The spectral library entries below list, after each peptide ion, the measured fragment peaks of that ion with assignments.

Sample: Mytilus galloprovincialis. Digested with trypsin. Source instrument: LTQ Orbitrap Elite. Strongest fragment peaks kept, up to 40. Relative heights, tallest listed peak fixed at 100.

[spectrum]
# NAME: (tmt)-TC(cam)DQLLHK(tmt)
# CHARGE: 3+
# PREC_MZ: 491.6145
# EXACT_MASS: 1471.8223
m/z	Rel. Int. (%)	Ion
101.07	6	Imm-Q
110.07	35	Imm-H
116.02	4
133.04	6	Imm-C(cam)
136.08	4
156.08	5
230.17	54	tag ion
251.15	4	internal-LH
253.24	35
253.25	37
255.25	43
255.26	34
259.26	34
259.27	34
303.22	5	a1
330.27	4
331.22	12	b1
348.24	7
359.21	3
376.28	77	y1
400.24	8
445.30	3
463.25	4	a2
474.29	4
513.34	88	y2
534.29	10
562.36	6
605.27	3
606.28	100	b3
623.30	37
626.42	16	y3
706.34	26	a4
725.42	3
734.33	67	b4
759.46	3
802.40	3
819.42	16	a5
847.42	19	b5
916.59	10
960.50	4	b6
How sure: confident, 99%

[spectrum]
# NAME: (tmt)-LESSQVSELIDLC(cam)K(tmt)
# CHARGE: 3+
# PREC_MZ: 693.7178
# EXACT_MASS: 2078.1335
m/z	Rel. Int. (%)	Ion
102.05	19	Imm-E
226.16	35
230.17	76	tag ion
253.24	60
253.25	72
254.15	41
255.25	75
255.26	55
257.27	36
261.27	46
325.19	31
376.28	39	y1
472.30	18	b2
477.14	16
536.31	54	y2
559.33	34	b3
592.20	19
628.35	28	b4-H2O
646.36	45	b4
649.39	33	y3
663.38	20
704.13	18
746.42	23	a5
764.42	40	y4
774.42	100	b5
851.85	16
873.49	33	b6
877.50	33	y5
913.93	17
942.51	33	b7-H2O
960.52	26	b7
1008.35	18
1089.55	49	b8
1238.61	22
1447.43	20
1461.98	20
1491.77	19
1814.76	24
1914.24	26
1951.94	26
How sure: confident, 99%

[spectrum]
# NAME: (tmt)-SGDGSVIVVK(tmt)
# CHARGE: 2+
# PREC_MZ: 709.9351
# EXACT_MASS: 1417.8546
m/z	Rel. Int. (%)	Ion
110.07	3
173.15	6
186.15	6
188.16	5
213.16	3
230.17	67	tag ion
248.18	3
251.25	92
253.24	79
253.25	81
255.25	100
255.26	72
257.25	54
259.26	45
259.27	49
289.21	8	a1
317.20	9	b1
351.31	4
376.28	29	y1
417.26	4
475.34	25	y2
489.25	30	b3
546.27	6	b4
574.41	19	y3
605.31	12	a5
633.30	41	b5
687.50	10	y4
704.38	29	a6
714.36	6	b6-H2O
732.37	55	b6
817.46	6	a7
845.46	48	b7
930.62	5	y7
944.52	25	b8
1043.60	6	b9
1189.69	5
1261.74	6
1263.74	16
1265.73	3
1418.86	17	precursor
How sure: confident, 99%

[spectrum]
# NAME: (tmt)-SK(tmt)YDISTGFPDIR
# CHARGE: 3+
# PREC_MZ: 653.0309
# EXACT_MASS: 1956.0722
m/z	Rel. Int. (%)	Ion
120.08	12	Imm-F
156.11	4
158.09	5	y1-NH3
173.15	3
175.12	33	y1
185.09	3	internal-PD-CO
188.16	4
196.14	5
213.09	15	internal-PD
230.17	38	tag ion
253.24	24
253.25	32
255.25	58
255.26	37
259.26	33
259.27	51
271.18	8	y2-NH3
288.20	100	y2
317.20	3	b1
376.28	5
476.28	3
483.26	9	y4-NH3
500.28	6	y4
540.26	3
576.84	4	b6++
704.37	3	y6
794.42	5
795.42	14
797.43	5
805.42	4	y7
892.45	7	y8
952.55	49	b4
1005.54	10	y9
1120.55	4
1253.71	4	b7
1310.74	11	b8
1640.80	3
1642.80	5
1646.82	5
1799.94	9
How sure: confident, 99%

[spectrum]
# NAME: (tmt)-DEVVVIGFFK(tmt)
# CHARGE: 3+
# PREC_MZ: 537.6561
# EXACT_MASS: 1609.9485
m/z	Rel. Int. (%)	Ion
120.08	63	Imm-F
142.68	11
158.12	17
177.10	13
194.50	11
222.83	12
230.17	27	tag ion
255.25	31
255.26	41
259.26	30
259.27	26
261.27	35
310.96	11
315.15	27
376.28	32	y1
392.39	15
446.24	13	a2
474.24	43	b2
523.34	36	y2
571.31	13
573.31	81	b3
583.65	11
633.33	13
644.38	12	a4
651.34	13
671.90	11
672.38	100	b4
727.43	19	y4
771.44	12	b5
792.95	11
906.86	12
979.97	13
988.06	12
1074.59	45
1111.87	13
1192.37	17
1340.04	15
1368.87	14
1614.98	14
2462.32	31
How sure: confident, 99%